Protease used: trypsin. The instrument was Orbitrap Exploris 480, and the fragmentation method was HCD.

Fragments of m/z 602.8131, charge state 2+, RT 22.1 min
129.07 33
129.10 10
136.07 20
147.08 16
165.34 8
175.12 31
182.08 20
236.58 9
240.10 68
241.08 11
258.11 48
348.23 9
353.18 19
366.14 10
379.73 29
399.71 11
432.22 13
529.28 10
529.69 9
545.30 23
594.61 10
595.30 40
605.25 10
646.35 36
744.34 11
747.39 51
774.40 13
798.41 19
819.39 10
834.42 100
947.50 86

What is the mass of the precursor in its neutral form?
A neutral mass of 1203.612 Da follows from (m/z − 1.00728) × 2.

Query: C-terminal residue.
R (arginine).

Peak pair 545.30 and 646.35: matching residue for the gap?
Between the peaks lies a gap of 101.05, matching threonine (T), for which the residue mass is 101.05.

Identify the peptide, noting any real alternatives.
EQLSTTIQER
Estimated probability: 99%
Close rivals: nothing close

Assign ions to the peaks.
834.42 [y7+] | 947.50 [y8+] | 240.10 [b2-H2O+] | 747.39 [y6+] | 258.11 [b2+] | 646.35 [y5+] | 175.12 [y1+] | 545.30 [y4+] | 353.18 [b3-H2O+] | 432.22 [y3+] | 241.08 [b2-NH3+] | 529.28 [y9-H2O++]

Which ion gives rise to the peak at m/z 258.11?
Ion b2+ is the peak at m/z 258.11: the first 2 residues (EQ), charge 1+.

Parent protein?
Ectopic P granules protein 2 (epg-2, Q95XR4), residues 401 to 410.

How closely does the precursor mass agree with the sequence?
Calc. m/z 602.8120, error +1.8 ppm.